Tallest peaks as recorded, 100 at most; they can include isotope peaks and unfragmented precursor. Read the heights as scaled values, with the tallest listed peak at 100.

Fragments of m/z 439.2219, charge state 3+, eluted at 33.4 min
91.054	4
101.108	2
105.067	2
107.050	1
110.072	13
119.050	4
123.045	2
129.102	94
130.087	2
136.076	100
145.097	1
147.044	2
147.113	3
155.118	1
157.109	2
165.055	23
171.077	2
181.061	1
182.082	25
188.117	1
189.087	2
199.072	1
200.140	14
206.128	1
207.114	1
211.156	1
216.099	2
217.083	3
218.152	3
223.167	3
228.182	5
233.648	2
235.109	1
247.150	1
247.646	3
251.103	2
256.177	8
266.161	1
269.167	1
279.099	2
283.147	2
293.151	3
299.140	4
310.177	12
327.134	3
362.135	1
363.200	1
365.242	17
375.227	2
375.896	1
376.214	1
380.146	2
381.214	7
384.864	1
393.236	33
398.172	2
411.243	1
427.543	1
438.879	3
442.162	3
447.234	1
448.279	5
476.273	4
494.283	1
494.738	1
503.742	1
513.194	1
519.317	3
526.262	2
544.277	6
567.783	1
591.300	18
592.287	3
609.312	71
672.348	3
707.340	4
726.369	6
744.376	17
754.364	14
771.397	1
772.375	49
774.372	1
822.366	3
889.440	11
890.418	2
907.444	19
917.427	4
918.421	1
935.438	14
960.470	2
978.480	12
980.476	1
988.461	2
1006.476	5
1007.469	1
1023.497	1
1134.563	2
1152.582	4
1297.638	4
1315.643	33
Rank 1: RVHTDYYAKY
How sure: 99%
PTMs: none; Molecular formula: C61H86N16O17; Precursor mass error: +6.2 ppm; Backbone bonds with an ion: 8 of 9; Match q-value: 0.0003; Protein: RNA polymerase II subunit A C-terminal domain phosphatase (CTDP1, Q9Y5B0); Organism: Homo sapiens; Residues the ladder does not order: R1-V2
Peak annotations: 101.108 = immonium K, 110.072 = immonium H, 136.076 = immonium Y, 182.082 = y1, 188.117 = b3-H2O(2+), 189.087 = int. TD-CO, 199.072 = int. TD-H2O, 200.140 = int. AK, 207.114 = int. YA-CO, 217.083 = int. TD, 228.182 = a2, 235.109 = int. YA, 247.646 = b4(2+), 251.103 = int. DY-CO, 256.177 = b2, 279.099 = int. DY, 293.151 = y2-NH3, 299.140 = int. YY-CO, 310.177 = y2, 327.134 = int. YY, 362.135 = int. TDY-H2O, 365.242 = a3, 375.227 = b3-H2O, 376.214 = b3-NH3, 380.146 = int. TDY, 381.214 = y3, 393.236 = b3, 398.172 = int. YYA, 442.162 = int. DYY, 476.273 = b4-H2O, 494.283 = b4, 494.738 = b8-H2O(2+), 503.742 = b8(2+), 544.277 = y4, 567.783 = b9(2+), 591.300 = b5-H2O, 592.287 = b5-NH3, 609.312 = b5, 707.340 = y5, 744.376 = a6, 754.364 = b6-H2O, 772.375 = b6, 822.366 = y6, 907.444 = a7, 917.427 = b7-H2O, 935.438 = b7, 978.480 = a8, 988.461 = b8-H2O, 1006.476 = b8, 1134.563 = b9, 1315.643 = precursor

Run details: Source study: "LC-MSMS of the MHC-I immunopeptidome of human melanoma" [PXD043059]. Species of origin: Homo sapiens. Recorded for this sample: extract: MHC class I immunoprecipitated peptides. Protease treatment was omitted before the peptides were measured. Source instrument: orbitrap.